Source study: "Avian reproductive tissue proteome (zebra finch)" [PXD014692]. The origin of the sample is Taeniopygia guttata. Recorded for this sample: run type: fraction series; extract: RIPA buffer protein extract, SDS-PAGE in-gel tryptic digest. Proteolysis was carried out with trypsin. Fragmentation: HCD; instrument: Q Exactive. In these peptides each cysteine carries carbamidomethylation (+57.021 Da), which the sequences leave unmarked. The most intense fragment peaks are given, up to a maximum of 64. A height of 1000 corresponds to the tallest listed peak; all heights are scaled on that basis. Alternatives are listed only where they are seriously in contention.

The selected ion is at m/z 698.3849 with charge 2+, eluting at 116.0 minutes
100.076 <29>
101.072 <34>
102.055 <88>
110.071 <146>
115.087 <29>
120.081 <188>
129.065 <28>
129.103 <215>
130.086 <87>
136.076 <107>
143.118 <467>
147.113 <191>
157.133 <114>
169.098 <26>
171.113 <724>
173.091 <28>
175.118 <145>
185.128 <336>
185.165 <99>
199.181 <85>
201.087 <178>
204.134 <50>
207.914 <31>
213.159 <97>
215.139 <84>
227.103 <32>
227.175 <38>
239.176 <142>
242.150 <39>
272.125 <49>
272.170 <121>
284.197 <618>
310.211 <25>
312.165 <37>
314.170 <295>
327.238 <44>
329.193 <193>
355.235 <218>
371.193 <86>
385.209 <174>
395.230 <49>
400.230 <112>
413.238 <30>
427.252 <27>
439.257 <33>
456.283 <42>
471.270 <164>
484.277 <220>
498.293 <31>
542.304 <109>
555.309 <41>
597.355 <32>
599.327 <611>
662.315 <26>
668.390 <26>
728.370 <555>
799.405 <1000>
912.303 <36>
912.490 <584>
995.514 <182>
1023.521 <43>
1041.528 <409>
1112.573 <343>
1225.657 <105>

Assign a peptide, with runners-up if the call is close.
AVLAELAEGAAAGPR [0.99]

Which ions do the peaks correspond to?
| m/z | ion |
|---|---|
| 799.405 | y9+ |
| 171.113 | b2+ |
| 284.197 | b3+ |
| 599.327 | y7+ |
| 912.490 | y10+ |
| 728.370 | y8+ |
| 143.118 | a2+ |
| 1041.528 | y11+ |
| 1112.573 | y12+ |
| 185.128 | int LA |
| 314.170 | int LAE |
| 484.277 | b5+ |
| 355.235 | b4+ |
| 329.193 | y3+ |
| 201.087 | int AE |
| 385.209 | int AELA |
| 471.270 | y5+ |
| 175.118 | y1+ |
| 272.170 | y2+ |
| 157.133 | int LA-CO |
| 400.230 | y4+ |
| 542.304 | y6+ |
| 1225.657 | y13+ |
| 185.165 | int VL-CO |
| 213.159 | int VL |
| 102.055 | immonium E |
| 371.193 | int LAEG |
| 327.238 | a4+ |
| 1023.521 | y11-H2O+ |
| 456.283 | a5+ |
| 312.165 | y3-NH3+ |
| 101.072 | int GA-CO |
| 597.355 | b6+ |
| 413.238 | int VLAE |
| 173.091 | int AE-CO |
| 129.065 | int GA |
| 427.252 | int LAEL |
| 668.390 | b7+ |